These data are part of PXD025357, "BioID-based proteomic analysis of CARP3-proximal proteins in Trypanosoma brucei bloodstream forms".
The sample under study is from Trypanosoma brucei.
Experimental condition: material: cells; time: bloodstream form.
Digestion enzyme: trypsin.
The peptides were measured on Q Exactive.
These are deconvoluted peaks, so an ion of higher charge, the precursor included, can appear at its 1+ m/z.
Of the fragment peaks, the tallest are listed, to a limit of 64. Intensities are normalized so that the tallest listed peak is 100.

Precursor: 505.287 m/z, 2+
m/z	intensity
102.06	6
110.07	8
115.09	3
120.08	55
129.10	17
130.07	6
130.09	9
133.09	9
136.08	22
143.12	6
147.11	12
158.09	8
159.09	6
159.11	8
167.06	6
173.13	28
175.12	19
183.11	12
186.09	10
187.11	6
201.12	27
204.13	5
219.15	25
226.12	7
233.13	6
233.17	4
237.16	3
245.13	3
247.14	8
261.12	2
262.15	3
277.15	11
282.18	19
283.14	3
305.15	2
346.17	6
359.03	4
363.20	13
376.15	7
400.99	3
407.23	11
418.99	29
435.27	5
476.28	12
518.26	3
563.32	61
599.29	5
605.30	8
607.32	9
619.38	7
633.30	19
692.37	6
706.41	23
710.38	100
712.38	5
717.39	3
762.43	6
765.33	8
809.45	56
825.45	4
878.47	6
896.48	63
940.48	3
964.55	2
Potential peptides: {"ISVFSITSR": 0.99}
PTMs: none | Formula: C45H76N12O14 | Cleavages seen: 8 of 8 | Source protein: Ethanolaminephosphotransferase, putative (Tb10.6k15.1570, Q38A84) | Location: 416-424 | Organism: Trypanosoma brucei | Observed mass: 1008.559 Da
Fragment ions:
y1 175.12
y2 262.15
y3 363.20
y4 476.28
y5 563.32
y6 710.38
y7 809.45
y8 896.48
b2 201.12
y1-NH3 158.09
y2-NH3 245.13
y3-NH3 346.17
y6-H2O 692.37
y8-H2O 878.47
b2-H2O 183.11
b3-H2O 282.18
a2 173.13
internal SV-CO 159.11
internal SV 187.11
internal VF-CO 219.15
internal VF 247.14
immonium F 120.08